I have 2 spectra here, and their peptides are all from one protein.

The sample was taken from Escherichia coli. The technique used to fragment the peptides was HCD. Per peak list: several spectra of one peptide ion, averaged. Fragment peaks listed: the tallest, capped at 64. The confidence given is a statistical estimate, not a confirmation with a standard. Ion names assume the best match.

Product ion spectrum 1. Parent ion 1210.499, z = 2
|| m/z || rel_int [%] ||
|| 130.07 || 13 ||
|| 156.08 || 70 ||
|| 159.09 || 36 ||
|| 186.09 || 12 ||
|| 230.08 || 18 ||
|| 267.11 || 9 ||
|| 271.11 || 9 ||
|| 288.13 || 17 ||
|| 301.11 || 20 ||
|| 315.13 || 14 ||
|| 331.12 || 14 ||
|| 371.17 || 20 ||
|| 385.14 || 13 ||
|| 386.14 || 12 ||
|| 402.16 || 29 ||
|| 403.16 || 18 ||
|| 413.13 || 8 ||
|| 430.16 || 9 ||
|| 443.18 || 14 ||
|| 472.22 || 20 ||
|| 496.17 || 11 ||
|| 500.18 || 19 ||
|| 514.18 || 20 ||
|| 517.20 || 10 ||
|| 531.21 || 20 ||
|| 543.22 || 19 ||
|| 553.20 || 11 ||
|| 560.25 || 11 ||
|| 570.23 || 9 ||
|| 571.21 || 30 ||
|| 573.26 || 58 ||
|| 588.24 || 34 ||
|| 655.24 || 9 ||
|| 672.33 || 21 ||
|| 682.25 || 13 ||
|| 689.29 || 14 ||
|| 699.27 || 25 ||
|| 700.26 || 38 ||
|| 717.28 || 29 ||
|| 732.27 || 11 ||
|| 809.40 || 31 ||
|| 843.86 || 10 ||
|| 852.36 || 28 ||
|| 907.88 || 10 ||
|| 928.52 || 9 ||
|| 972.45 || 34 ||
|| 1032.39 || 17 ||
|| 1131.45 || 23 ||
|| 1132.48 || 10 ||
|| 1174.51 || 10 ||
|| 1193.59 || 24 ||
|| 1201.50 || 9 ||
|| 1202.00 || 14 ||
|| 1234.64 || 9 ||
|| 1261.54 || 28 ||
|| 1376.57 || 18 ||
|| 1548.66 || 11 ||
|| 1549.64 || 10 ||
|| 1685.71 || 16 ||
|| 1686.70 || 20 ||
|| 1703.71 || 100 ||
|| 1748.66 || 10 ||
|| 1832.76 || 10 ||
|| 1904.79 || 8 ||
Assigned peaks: y1 +H = 156.08, y3 +SQ = 371.17, y4 +T = 472.22, y5 +T = 573.26, y6 +V = 672.33, y7 +H = 809.40, y8 +Y = 972.45, y10 +SD = 1174.51, y11 +S = 1261.54, y12 +D = 1376.57, y15 +PTE = 1703.71, y15++ = 852.36, y16 +E = 1832.76, b2 +WT = 288.13, b3 +D = 403.16, b4 +N = 517.20, b5 +A = 588.24, b6 +E = 717.28, b15 = 1748.66, y2-NH3 = 267.11, y15-H2O = 1685.71, y15-NH3 = 1686.70, y15-NH3++ = 843.86, y16-H2O++ = 907.88, b4-NH3 = 500.18, b5-H2O = 570.23, b5-NH3 = 571.21, b6-H2O = 699.27, b6-NH3 = 700.26, a5 = 560.25, a6 = 689.29, parent-H2O++ = 1201.50, internal-NA = 186.09, internal-DN = 230.08, internal-DNA = 301.11, internal-NAE = 315.13, internal-TDN = 331.12, internal-TDNA = 402.16, internal-DNAE = 430.16, internal-PTED = 443.18, imm(W) = 159.09, parent-H2O++ iso1 = 1202.00
Proposed sequence: WTDNAEPTEDSSDYHVTTSQH (secure)

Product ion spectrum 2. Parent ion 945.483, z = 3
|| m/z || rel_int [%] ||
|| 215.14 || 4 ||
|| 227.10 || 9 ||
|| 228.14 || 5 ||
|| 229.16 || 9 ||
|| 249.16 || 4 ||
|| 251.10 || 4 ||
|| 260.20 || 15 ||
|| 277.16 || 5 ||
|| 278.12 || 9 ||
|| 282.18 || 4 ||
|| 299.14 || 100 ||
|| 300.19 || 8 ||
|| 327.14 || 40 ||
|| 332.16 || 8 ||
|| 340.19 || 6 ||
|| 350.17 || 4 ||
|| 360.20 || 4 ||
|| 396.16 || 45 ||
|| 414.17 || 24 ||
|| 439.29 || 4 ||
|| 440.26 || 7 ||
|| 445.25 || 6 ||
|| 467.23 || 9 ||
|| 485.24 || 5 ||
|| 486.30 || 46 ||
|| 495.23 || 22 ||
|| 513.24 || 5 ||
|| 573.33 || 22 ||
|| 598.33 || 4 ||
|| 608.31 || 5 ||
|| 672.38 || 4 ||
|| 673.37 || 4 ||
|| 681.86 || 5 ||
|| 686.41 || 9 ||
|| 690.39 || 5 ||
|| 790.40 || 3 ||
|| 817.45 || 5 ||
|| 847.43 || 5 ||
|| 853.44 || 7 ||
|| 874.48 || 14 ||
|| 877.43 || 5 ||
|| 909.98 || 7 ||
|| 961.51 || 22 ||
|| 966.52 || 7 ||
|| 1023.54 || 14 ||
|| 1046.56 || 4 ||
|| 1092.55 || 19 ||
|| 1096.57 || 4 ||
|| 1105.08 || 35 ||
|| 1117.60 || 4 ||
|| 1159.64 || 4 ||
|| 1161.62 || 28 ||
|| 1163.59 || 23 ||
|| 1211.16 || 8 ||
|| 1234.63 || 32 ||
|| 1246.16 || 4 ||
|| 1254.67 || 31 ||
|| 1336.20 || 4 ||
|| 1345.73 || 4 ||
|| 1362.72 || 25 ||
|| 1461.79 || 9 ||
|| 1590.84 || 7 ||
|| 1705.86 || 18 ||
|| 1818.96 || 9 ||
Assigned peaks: y2 +LK = 260.20, y4 +PE = 486.30, y5 +S = 573.33, y6 +L = 686.41, y7 +M = 817.45, y8 +G = 874.48, y9 +S = 961.51, y10 +M = 1092.55, y11 +A = 1163.59, y12 +A = 1234.63, y13 +K = 1362.72, y13++ = 681.86, y14 +V = 1461.79, y15 +E = 1590.84, y16 +D = 1705.86, y16++ = 853.44, y17 +I = 1818.96, y17++ = 909.98, y18++ +L = 966.52, y19++ +N = 1023.54, y20++ +Y = 1105.08, y21++ +I = 1161.62, y22++ +V = 1211.16, y23++ +S = 1254.67, y24++ +Y = 1336.20, b2 +YY = 327.14, b3 +S = 414.17, b4 +V = 513.24, y20-NH3++ = 1096.57, y23-NH3++ = 1246.16, b3-H2O = 396.16, b4-H2O = 495.23, b5-H2O = 608.31, a2 = 299.14, a4 = 485.24, internal-PE = 227.10, internal-NL = 228.14, internal-IY-CO = 249.16, internal-YS = 251.10, internal-IY = 277.16, internal-YN = 278.12, internal-SVI-H2O = 282.18, internal-SVI = 300.19, internal-MLS = 332.16, internal-PEL = 340.19, internal-YSV = 350.17
Proposed sequence: YYSVIYNLIDEVKAAMSGMLSPELK (secure)

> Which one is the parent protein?
Translation initiation factor IF-2 (infB, P0A705).

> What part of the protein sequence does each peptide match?
WTDNAEPTEDSSDYHVTTSQH (215-235), YYSVIYNLIDEVKAAMSGMLSPELK (767-791).

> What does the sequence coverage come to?
covered=46; length=890 residues; coverage=5%